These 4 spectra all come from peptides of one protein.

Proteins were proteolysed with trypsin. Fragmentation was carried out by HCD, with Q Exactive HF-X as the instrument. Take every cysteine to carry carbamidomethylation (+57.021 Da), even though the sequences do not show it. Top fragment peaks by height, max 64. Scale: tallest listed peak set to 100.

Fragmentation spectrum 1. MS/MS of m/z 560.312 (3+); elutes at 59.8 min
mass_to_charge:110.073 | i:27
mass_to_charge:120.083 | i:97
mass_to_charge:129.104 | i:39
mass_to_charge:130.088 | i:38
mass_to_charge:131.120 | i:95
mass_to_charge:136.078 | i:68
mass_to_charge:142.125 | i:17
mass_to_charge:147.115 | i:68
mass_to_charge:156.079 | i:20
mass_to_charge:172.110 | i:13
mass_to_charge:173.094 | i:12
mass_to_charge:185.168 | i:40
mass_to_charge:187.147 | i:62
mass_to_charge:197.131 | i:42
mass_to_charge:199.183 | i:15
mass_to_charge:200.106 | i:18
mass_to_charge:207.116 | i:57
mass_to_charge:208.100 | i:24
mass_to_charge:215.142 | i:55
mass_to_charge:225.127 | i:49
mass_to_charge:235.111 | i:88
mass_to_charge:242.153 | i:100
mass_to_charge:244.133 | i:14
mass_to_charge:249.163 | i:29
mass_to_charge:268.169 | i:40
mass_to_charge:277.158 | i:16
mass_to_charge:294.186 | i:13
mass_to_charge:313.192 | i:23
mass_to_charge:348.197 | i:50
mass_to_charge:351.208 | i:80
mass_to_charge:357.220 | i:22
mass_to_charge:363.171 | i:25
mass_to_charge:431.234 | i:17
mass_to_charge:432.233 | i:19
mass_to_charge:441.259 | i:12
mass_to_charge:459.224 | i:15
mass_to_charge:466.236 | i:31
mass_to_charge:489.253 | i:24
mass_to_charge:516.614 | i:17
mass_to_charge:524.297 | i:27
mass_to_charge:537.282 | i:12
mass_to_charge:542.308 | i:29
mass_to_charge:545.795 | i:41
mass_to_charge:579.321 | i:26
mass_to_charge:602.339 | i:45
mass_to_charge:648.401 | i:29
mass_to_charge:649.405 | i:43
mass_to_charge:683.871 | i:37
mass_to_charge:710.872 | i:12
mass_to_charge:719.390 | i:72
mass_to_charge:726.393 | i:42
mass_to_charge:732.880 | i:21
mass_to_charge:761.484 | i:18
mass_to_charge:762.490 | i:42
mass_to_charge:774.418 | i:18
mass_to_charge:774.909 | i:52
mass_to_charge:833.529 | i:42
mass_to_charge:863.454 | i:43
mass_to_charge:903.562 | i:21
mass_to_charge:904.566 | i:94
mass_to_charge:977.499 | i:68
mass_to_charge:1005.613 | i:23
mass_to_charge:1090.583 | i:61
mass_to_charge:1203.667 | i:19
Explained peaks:
- y1 +K, 147.12
- y2 +F, 294.19
- y3 +G, 351.21
- y4 +D, 466.24
- y5 +L, 579.32
- y6 +F, 726.39
- y7 +H, 863.45
- y7++, 432.23
- y8 +N, 977.50
- y8++, 489.25
- y9 +I, 1090.58
- y9++, 545.80
- y10 +I, 1203.67
- y10++, 602.34
- y11++ +Y, 683.87
- y12++ +A, 719.39
- b2 +IQ, 242.15
- b3 +A, 313.19
- y1-H2O, 129.10
- y1-NH3, 130.09
- y2-NH3, 277.16
- y9-NH3++, 537.28
- y12-NH3++, 710.87
- y13-H2O++, 774.42
- y13-NH3++, 774.91
- b2-NH3, 225.13
- QA-CO internal, 172.11
- QA internal, 200.11
- AY-CO internal, 207.12
- AY internal, 235.11
- AYI internal, 348.20
- QAY internal, 363.17
- immonium H, 110.07
- immonium F, 120.08
- immonium Y, 136.08
Best candidate: IQAYIINHFLDGFK
Confidence: 0.99

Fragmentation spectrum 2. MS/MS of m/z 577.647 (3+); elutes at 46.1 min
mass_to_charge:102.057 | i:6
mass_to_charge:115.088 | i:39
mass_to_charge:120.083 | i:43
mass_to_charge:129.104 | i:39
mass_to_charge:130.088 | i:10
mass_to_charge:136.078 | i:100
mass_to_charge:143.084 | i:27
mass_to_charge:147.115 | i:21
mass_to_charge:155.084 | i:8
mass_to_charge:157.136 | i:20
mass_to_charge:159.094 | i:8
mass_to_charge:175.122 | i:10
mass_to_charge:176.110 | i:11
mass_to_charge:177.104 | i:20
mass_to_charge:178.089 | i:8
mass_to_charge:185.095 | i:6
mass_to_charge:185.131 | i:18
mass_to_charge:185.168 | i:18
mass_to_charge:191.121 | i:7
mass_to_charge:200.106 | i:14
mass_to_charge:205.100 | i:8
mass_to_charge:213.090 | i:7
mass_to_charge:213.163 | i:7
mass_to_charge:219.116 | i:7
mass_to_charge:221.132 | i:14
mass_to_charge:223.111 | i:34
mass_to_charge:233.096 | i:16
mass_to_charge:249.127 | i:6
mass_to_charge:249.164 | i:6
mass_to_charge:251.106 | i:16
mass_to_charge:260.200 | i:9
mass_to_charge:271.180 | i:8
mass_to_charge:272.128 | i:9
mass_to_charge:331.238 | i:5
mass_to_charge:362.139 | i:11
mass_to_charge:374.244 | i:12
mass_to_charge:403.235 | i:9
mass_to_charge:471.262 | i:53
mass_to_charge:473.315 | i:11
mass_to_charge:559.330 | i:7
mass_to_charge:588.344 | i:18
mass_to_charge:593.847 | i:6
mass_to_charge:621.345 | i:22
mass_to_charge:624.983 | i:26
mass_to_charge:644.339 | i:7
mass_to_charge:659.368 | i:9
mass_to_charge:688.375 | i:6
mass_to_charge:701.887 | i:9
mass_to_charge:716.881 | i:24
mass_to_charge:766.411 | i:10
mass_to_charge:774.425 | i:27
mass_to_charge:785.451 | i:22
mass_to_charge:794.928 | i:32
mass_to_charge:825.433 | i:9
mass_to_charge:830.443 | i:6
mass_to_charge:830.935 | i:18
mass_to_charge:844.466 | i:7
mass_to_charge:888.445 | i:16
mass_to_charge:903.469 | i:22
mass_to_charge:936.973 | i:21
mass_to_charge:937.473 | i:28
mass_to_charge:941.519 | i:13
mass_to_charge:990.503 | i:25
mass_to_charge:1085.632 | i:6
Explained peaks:
- y1 +K, 147.12
- y2 +L, 260.20
- y3 +A, 331.24
- y7, 785.45
- y10 +TAK, 1085.63
- y11++ +T, 593.85
- y12++ +M, 659.37
- y13++ +D, 716.88
- y14++ +V, 766.41
- y15++ +G, 794.93
- y16++ +A, 830.44
- b2 +AA, 143.08
- b3 +G, 200.11
- y1-H2O, 129.10
- y1-NH3, 130.09
- a2, 115.09
- GVD internal, 272.13
- immonium E, 102.06
Best candidate: AAGVDMTTAKPIEDALK
Confidence: 0.99

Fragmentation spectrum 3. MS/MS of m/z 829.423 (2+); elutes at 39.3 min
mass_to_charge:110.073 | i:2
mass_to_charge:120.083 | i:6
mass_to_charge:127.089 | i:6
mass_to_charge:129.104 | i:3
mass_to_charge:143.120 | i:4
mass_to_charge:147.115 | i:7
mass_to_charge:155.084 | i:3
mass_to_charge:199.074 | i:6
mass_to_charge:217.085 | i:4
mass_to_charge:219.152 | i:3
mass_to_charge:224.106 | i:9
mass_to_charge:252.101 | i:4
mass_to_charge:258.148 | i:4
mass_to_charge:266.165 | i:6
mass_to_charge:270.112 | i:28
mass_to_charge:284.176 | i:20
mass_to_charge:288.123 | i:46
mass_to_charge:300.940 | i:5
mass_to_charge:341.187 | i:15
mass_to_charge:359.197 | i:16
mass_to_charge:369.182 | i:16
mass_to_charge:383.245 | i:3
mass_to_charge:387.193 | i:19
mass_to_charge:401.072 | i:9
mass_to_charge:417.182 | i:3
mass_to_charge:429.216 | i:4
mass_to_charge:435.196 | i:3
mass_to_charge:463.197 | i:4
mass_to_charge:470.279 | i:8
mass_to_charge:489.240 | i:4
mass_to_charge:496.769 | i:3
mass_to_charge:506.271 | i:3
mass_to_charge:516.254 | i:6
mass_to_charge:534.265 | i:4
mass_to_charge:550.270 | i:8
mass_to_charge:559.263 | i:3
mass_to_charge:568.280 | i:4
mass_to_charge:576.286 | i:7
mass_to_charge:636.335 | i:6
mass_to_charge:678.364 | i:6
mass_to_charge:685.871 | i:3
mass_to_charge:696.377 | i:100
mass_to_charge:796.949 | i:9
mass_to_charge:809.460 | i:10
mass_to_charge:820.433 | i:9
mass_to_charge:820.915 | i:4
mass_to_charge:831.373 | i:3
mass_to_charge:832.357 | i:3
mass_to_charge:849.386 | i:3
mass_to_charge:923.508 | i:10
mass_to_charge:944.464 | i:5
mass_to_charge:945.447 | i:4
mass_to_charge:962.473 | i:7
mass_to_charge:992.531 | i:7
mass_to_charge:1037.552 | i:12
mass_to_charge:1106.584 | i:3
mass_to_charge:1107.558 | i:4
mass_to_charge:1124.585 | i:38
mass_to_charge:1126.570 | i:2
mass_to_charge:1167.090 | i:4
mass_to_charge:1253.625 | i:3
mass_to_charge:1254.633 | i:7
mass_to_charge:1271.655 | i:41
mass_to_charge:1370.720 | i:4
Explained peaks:
- y1 +K, 147.12
- y2 +H, 284.18
- y3 +V, 383.25
- y4 +S, 470.28
- y6 +PE, 696.38
- y7 +I, 809.46
- y8 +N, 923.51
- y9 +N, 1037.55
- y10 +S, 1124.59
- y11 +F, 1271.66
- y11++, 636.34
- y12 +V, 1370.72
- y12++, 685.87
- b2 +ES, 217.09
- b3 +A, 288.12
- b4 +V, 387.19
- b5 +F, 534.27
- b8 +SNN, 849.39
- b9 +I, 962.47
- y1-H2O, 129.10
- y2-H2O, 266.17
- y6-H2O, 678.36
- y10-H2O, 1106.58
- y10-NH3, 1107.56
- y11-NH3, 1254.63
- b2-H2O, 199.07
- b3-H2O, 270.11
- b4-H2O, 369.18
- b5-H2O, 516.25
- b8-H2O, 831.37
- b8-NH3, 832.36
- b9-H2O, 944.46
- b9-NH3, 945.45
- a4, 359.20
- a5, 506.27
- parent-NH3++, 820.92
- SAV internal, 258.15
- SNNI internal, 429.22
- FSNN internal, 463.20
- PESVH internal, 550.27
- immonium H, 110.07
- immonium F, 120.08
Best candidate: ESAVFSNNIPESVHK
Confidence: 0.99

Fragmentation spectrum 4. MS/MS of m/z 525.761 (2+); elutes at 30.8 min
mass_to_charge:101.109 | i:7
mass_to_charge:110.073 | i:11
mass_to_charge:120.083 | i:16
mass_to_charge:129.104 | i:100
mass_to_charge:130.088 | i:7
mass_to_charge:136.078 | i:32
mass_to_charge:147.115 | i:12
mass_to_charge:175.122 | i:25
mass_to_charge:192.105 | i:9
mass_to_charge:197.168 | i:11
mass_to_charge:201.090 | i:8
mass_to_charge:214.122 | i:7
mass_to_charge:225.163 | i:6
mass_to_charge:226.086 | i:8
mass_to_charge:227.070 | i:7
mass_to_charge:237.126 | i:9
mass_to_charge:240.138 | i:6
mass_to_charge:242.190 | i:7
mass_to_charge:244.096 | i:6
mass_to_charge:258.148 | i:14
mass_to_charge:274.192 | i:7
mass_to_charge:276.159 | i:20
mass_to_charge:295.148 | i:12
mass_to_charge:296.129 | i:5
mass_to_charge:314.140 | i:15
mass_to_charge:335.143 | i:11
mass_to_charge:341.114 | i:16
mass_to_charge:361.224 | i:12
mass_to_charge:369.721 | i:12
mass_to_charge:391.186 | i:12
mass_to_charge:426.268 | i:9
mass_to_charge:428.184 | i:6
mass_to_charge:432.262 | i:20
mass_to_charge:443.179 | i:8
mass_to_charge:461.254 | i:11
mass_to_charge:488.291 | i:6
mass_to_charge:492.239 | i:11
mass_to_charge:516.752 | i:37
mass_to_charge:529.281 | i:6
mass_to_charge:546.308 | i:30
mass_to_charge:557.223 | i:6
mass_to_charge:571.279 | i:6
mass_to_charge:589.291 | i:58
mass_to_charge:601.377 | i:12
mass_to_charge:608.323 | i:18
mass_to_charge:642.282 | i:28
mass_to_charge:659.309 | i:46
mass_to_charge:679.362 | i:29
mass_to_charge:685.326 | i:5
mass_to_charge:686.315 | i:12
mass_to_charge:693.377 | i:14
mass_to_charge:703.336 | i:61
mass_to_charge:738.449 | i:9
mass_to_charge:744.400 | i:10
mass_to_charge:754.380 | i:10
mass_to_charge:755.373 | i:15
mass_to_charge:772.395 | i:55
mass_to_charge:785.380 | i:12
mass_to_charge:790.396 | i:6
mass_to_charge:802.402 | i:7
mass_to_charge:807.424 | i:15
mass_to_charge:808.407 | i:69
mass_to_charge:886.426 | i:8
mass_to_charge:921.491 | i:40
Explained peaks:
- y1 +R, 175.12
- y2 +V, 274.19
- y3 +S, 361.22
- y4 +A, 432.26
- y5 +N, 546.31
- y6 +F, 693.38
- y7 +N, 807.42
- b2 +QD, 244.10
- y5-NH3, 529.28
- y7-NH3, 790.40
- b2-H2O, 226.09
- b2-NH3, 227.07
- b3-NH3, 341.11
- parent-H2O++, 516.75
- ASV-H2O internal, 240.14
- ASV internal, 258.15
- immonium F, 120.08
Best candidate: QDNFNASVR
Confidence: 0.99

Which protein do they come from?
Oligopeptidase F (pepF, A0A1D2KUE0, Brochothrix thermosphacta).

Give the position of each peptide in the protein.
QDNFNASVR (242-250), ESAVFSNNIPESVHK (257-271), IQAYIINHFLDGFK (442-455), AAGVDMTTAKPIEDALK (570-586).

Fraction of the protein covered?
9%, that is 55 of 602 residues.